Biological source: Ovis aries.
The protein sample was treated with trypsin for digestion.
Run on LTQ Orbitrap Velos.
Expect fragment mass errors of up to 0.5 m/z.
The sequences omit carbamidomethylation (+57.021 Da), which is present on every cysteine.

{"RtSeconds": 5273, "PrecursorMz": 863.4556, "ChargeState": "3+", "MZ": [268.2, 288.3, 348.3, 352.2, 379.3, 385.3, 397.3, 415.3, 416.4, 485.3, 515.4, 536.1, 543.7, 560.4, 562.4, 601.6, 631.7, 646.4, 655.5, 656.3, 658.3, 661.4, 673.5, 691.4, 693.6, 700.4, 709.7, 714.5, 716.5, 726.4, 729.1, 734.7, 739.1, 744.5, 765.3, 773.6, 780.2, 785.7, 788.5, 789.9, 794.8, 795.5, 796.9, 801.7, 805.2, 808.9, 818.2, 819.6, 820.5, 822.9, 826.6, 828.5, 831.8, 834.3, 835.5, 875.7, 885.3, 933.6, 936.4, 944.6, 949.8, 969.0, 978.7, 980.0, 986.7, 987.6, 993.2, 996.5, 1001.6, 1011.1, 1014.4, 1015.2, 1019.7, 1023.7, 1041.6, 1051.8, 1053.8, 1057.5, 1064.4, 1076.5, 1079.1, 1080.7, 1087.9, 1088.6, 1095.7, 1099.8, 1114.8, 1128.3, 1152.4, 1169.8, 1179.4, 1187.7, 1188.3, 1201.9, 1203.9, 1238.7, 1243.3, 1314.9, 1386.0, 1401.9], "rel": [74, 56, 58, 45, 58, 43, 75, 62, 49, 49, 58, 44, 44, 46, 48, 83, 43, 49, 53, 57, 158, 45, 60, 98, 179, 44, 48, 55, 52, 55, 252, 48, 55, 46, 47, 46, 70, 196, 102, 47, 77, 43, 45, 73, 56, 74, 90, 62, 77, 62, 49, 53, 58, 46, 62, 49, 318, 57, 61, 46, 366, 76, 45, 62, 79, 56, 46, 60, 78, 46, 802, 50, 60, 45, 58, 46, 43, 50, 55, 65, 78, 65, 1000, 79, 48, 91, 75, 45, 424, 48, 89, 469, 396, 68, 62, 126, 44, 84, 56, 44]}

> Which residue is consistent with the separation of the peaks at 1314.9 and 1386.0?
The spacing of 71.1 matches alanine (A), whose residue mass is 71.0.

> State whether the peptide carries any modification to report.
The answer is no.

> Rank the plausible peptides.
LTAEFEEAQLAASQLQAELEKLR - 99%

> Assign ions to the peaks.
  288.3 y2
  986.7 y8
  1099.8 y9
  1314.9 y11
  658.3 y11++
  1386.0 y12
  693.6 y12++
  729.1 y13++
  785.7 y14++
  885.3 y16++
  949.8 y17++
  1014.4 y18++
  1087.9 y19++
  1152.4 y20++
  1187.7 y21++
  415.3 b4
  562.4 b5
  691.4 b6
  820.5 b7
  1019.7 b9
  397.3 b4-H2O
  673.5 b6-H2O
  1001.6 b9-H2O
  987.6 y8 isotope

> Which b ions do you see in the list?
b4, b5, b6, b7 and b9.

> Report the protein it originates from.
Ribosome binding protein 1 (RRBP1, A0AC11DIX6), residues 1442 to 1464 (shared; other genes: 1).